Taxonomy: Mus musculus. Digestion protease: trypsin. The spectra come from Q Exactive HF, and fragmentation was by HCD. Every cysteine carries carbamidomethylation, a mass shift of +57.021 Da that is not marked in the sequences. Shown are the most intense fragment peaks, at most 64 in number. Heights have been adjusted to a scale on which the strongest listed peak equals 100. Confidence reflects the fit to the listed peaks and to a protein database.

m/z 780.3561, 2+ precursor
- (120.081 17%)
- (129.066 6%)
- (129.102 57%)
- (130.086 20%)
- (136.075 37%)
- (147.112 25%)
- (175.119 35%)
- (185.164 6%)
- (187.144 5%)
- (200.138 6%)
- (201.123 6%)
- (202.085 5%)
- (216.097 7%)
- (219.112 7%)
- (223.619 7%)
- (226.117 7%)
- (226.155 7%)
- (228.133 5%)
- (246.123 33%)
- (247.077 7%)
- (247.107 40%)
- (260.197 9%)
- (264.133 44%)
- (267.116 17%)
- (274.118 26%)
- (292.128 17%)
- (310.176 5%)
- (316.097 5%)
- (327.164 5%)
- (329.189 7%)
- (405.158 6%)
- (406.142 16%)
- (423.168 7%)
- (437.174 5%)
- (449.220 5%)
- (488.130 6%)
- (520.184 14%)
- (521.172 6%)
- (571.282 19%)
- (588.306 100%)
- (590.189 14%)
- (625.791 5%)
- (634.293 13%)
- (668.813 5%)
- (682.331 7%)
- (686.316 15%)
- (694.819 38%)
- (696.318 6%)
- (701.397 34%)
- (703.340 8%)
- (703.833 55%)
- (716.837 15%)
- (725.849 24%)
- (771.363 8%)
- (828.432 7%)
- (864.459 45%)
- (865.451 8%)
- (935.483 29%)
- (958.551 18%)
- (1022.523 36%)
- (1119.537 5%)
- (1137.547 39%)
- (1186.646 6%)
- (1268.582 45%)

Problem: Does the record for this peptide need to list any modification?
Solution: No, none to report.

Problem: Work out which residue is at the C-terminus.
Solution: R, arginine.

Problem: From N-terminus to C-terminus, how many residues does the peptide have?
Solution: It contains 13 residues.

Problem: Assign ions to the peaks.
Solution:
- y(1), 175.119
- y(5), 588.306
- y(6), 701.397
- y(7), 864.459
- y(8), 935.483
- y(9), 1022.523
- y(10), 1137.547
- y(11), 1268.582
- b(2), 292.128
- b(3), 423.168
- y(5)-NH3, 571.282
- y(10)-H2O, 1119.537
- y(11)-H2O²⁺, 625.791
- b(2)-H2O, 274.118
- b(3)-H2O, 405.158
- b(3)-NH3, 406.142
- b(4)-H2O, 520.184
- b(4)-NH3, 521.172
- a(2), 264.133
- precursor-H2O²⁺, 771.363
- int. PQ, 226.117
- int. PQT, 327.164
- Imm-Y, 136.075

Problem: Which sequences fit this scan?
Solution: QYMDSAYLPQTSR (almost certain)